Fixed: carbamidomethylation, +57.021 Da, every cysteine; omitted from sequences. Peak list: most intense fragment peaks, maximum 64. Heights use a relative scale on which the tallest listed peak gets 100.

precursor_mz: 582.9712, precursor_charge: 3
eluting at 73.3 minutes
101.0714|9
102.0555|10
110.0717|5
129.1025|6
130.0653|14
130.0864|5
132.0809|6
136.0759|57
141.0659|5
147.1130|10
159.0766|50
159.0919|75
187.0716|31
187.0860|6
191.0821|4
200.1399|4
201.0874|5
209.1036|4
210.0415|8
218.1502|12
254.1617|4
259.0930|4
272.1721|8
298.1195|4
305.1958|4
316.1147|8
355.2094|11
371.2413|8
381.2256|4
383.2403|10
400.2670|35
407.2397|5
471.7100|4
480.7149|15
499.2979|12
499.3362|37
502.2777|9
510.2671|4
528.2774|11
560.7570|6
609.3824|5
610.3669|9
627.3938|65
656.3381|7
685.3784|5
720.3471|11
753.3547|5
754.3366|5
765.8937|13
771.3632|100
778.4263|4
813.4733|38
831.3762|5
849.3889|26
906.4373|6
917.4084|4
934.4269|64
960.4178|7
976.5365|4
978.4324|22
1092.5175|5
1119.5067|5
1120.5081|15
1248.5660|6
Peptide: ERIEQDYWQVPRK, 99%
Modified residues: none
Theoretical neutral mass: 1745.8849 Da
Share of listed intensity explained: 65%
Bond coverage: 8 of 12
Protein: Guanylate-binding protein 6 (GBP6, Q6ZN66)
Taxon: Homo sapiens
Measured neutral mass: 1745.892 Da
Residues the ladder does not order: E1-E4, P11-R12
Ion assignments:
- y1, 147.1130
- y3, 400.2670
- y4, 499.3362
- y5, 627.3938
- y6, 813.4733
- y6^2, 407.2397
- y7, 976.5365
- b4, 528.2774
- b5, 656.3381
- b6, 771.3632
- b7, 934.4269
- b8, 1120.5081
- b8^2, 560.7570
- b9, 1248.5660
- y1-H2O, 129.1025
- y1-NH3, 130.0864
- y3-NH3, 383.2403
- y5-NH3, 610.3669
- b3-H2O, 381.2256
- b4-H2O, 510.2671
- b6-H2O, 753.3547
- b6-NH3, 754.3366
- b7-NH3, 917.4084
- a1, 102.0555
- a3, 371.2413
- a7, 906.4373
- a8, 1092.5175
- internal-PR, 254.1617
- imm Q, 101.0714
- imm Y, 136.0759
- imm W, 159.0919

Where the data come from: The origin of the sample is Homo sapiens. Sample conditions: material: stimulated saliva; extract: LysC and trypsin digest; method: nano-LC C18 reversed phase, Q Exactive HF, top12 DDA HCD. The proteins had been digested by trypsin. The technique used to fragment the peptides was HCD.